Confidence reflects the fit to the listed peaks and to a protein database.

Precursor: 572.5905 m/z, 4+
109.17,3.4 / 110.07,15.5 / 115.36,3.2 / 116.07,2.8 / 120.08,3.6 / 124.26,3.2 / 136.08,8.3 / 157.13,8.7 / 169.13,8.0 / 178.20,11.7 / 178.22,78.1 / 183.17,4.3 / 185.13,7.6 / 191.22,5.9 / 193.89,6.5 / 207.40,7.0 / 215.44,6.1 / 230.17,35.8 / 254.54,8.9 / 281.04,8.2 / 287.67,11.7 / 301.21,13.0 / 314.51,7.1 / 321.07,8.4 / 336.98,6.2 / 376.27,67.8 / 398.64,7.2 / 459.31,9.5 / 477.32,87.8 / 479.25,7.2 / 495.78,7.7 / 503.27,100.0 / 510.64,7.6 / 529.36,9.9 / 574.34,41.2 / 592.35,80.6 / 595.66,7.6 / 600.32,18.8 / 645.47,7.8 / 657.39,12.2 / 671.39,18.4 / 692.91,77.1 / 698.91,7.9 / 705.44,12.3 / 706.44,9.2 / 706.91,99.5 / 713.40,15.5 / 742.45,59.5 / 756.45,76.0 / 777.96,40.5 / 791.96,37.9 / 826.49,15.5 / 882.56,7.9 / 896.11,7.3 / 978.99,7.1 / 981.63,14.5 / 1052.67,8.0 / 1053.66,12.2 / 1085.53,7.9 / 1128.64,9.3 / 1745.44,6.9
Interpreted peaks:
376.27 → y1
477.32 → y2
592.35 → y3
301.21 → b1
503.27 → b3
600.32 → b4
713.40 → b5
826.49 → b6
671.39 → b10²⁺
706.91 → b11²⁺
756.45 → b12²⁺
791.96 → b13²⁺
459.31 → y2-H2O
574.34 → y3-H2O
287.67 → y3-H2O²⁺
157.13 → int(AL-CO)
185.13 → int(AL)
136.08 → Y immonium
230.17 → whole tag
Call: [TMT6plex]-ASDPILYRPVAVALDTK[TMT6plex] (confidence 0.99)
Modifications: a TMT 6/10/11-plex tag on the N-terminus and a TMT 6/10/11-plex tag on K17
Formula: C99[13C]8H177N23[15N]2O29
Error: -1.1 ppm
Explained intensity: 58%
Taxon: Mus musculus
Precursor neutral mass: 2286.333 Da
Residues the ladder does not order: S2-D3, Y7-V10

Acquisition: Sample organism: Mus musculus. The study asks what unique and redundant roles obscurin and its homolog Obsl1 play in skeletal muscle, using obscurin knockout, muscle-specific Obsl1 knockout and double knockout mice. Tibialis anterior and soleus muscle proteomes were compared between control and knockout genotypes using isobaric labelling with all genotypes multiplexed in one set per muscle. Conditions of this sample: run type: fraction series; material: tibialis anterior muscle. Enzymatic digestion was performed using trypsin. Mass spectrometer: LTQ Orbitrap Elite. Fragmentation method: HCD.